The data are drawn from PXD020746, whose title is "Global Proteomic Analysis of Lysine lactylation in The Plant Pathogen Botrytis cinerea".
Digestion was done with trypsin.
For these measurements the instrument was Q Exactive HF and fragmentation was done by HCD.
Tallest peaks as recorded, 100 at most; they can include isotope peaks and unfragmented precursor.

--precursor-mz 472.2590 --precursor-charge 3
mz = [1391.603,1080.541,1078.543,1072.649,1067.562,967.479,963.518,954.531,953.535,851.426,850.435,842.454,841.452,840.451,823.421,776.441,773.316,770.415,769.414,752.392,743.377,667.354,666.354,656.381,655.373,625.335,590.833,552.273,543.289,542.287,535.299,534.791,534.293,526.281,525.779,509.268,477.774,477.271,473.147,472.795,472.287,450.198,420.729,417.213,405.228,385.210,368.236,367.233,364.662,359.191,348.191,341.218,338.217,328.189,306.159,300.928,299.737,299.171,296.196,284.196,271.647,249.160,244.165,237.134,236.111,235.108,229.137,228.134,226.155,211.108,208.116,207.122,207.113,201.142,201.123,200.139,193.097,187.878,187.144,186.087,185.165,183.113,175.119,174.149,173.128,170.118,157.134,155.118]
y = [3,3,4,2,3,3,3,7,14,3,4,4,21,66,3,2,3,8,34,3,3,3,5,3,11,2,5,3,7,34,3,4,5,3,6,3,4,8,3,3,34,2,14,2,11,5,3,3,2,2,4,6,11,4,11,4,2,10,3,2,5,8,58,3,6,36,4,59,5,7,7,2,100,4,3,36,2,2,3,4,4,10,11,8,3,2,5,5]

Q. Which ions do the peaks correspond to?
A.
- y1+, 175.119
- internal AN, 186.087
- internal LN-CO, 200.139
- internal LN-CO isotope, 201.142
- a2+, 207.113
- a2+ isotope, 208.116
- internal LN, 228.134
- internal LN isotope, 229.137
- b2+, 235.108
- b2+ isotope, 236.111
- internal HV, 237.134
- y4++, 271.647
- internal NIA, 299.171
- y2+, 306.159
- y5++, 328.189
- internal LNI, 341.218
- b3+, 348.191
- y6++, 385.210
- y3+, 405.228
- y7++, 420.729
- y8++, 477.271
- y8++ isotope, 477.774
- y9-NH3++, 525.779
- y9-NH3++ isotope, 526.281
- y9++, 534.293
- y9++ isotope, 534.791
- y4+, 542.287
- y4+ isotope, 543.289
- y10++, 590.833
- y5+, 655.373
- y5+ isotope, 656.381
- b7-NH3+, 743.377
- y6-NH3+, 752.392
- y6+, 769.414
- y6+ isotope, 770.415
- y7-NH3+, 823.421
- y7+, 840.451
- y7+ isotope, 841.452
- y7+ 2nd isotope, 842.454
- y8+, 953.535
- y8+ isotope, 954.531

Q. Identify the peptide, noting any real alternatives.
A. AYLNIANIHVMR
Posterior probability: 99%

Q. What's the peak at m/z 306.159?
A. The signal at m/z 306.159 corresponds to y2+, namely the last 2 residues (MR), charge 1+.

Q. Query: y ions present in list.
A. y1, y2, y3, y4, y5, y6, y7, y8, y9 and y10.

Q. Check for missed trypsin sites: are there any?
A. None present.